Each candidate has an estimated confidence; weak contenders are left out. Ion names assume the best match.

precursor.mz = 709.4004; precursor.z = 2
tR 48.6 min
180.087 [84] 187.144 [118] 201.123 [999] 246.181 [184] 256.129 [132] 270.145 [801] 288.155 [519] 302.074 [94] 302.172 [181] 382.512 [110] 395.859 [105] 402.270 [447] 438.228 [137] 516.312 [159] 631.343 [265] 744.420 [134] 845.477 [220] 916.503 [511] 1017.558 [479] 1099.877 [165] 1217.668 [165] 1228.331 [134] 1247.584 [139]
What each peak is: y2 +VK 246.18; y4 +GV 402.27; y5 +N 516.31; y6 +D 631.34; y7 +I 744.42; y8 +T 845.48; y9 +A 916.50; y10 +T 1017.56; y12 +SL 1217.67; b2 +TV 201.12; b3 +S 288.16; b3-H2O 270.15; int SLT 302.17
Likeliest peptide: TVSLTATIDNGVVK (prob. 0.99)
Elemental formula: C61H108N16O22; Bonds covered: 10 of 13; Organism: Leishmania mexicana; Residues whose order the peaks leave open: T1-V2, G11-V12, V13-K14

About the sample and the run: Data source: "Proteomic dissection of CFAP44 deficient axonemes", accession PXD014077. The origin of the sample is Leishmania mexicana MHOM/GT/2001/U1103. Proteins were proteolysed with trypsin. The fragmentation method was HCD, and the measurements were made on Q Exactive.